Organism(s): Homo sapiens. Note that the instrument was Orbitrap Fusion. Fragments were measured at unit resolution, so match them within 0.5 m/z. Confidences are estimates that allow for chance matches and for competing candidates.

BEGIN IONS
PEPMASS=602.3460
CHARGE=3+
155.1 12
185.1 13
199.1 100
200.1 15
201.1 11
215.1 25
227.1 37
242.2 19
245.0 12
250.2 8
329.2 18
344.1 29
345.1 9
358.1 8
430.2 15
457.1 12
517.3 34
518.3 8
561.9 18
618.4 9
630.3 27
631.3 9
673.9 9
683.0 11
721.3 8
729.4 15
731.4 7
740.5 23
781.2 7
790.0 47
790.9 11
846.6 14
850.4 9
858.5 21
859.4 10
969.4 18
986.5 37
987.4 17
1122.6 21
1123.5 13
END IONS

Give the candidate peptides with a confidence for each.
IIVDELK(+8)QEVISTSSK(+8)
How sure: almost certain

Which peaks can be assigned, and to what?
y1 155.1
a2 199.1
b2 227.1
y2 242.2
y5-H2O++ 250.2
y3 329.2
y4 430.2
y5 517.3
y5 isotope 518.3
y10++ 561.9
y11++ 618.4
y6 630.3
y6 isotope 631.3
y12-H2O++ 673.9
y12++ 683.0
y7 729.4
y13-H2O++ 731.4
y13++ 740.5
y14-H2O++ 781.2
y14++ 790.0
y15++ 846.6
y8 858.5
y8 isotope 859.4
y9 986.5
y9 isotope 987.4
y10 1122.6
y10 isotope 1123.5

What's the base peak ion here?
The peak at m/z 199.1 is assigned to a2, which represents the first 2 residues (II), charge 1+, minus CO.

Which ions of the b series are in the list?
b2.

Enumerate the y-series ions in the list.
y1, y2, y3, y4, y5, y6, y7, y8, y9, y10, y11, y12, y13, y14 and y15.

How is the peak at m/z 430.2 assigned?
m/z 430.2 corresponds to y4, i.e. the last 4 residues (TSSK), charge 1+.